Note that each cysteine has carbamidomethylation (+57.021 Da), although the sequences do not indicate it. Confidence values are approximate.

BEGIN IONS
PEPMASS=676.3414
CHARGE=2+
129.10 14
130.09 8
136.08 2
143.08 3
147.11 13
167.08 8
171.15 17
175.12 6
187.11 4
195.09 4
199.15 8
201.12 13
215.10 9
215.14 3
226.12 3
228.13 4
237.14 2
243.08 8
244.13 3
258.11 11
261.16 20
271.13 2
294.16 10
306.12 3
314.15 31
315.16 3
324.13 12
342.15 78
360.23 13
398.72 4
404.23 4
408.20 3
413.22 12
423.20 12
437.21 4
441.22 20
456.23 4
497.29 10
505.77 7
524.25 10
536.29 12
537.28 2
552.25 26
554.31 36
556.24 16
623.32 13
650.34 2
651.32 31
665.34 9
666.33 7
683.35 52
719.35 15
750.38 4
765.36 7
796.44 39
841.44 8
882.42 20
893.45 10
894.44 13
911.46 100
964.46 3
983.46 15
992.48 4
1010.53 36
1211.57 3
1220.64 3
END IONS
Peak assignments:
y1 147.11
y2 261.16
y3 360.23
y4 497.29
y5 554.31
y6 683.35
y7 796.44
y7(2+) 398.72
y8 911.46
y8(2+) 456.23
y9 1010.53
y9(2+) 505.77
b2 243.08
b3 342.15
b4 441.22
b5 556.24
y1-H2O 129.10
y1-NH3 130.09
y2-NH3 244.13
y5-NH3 537.28
y6-H2O 665.34
y6-NH3 666.33
y8-H2O 893.45
y8-NH3 894.44
b6-H2O 651.32
a3 314.15
a4 413.22
internal VV-CO 171.15
internal VD-CO 187.11
internal GH 195.09
internal VV 199.15
internal VD 215.10
internal HV 237.14
internal GHV 294.16
internal EGH-H2O 306.12
internal EGH 324.13
internal GHVN 408.20
internal EGHV 423.20
internal IEGH 437.21
Rank 1: (pyro)-QMVVDIEGHVNK (confidence 99%)
Calculated monoisotopic mass: 1350.6602 Da | Precursor mass error: +6.0 ppm | Share of listed intensity explained: 77% | Backbone bonds with an ion: 10 of 11 | Residues whose order the peaks leave open: Q1-M2

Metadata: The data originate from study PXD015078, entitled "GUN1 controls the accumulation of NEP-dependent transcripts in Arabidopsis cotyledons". The sample originates from Arabidopsis thaliana. Sample conditions: strain: Col-0; genotype: wild type; material: seedlings (cotyledons); treatment: lincomycin; time: 6 days after sowing; extract: soluble protein fraction. The digest was prepared with trypsin. The mass spectrometer was Q Exactive.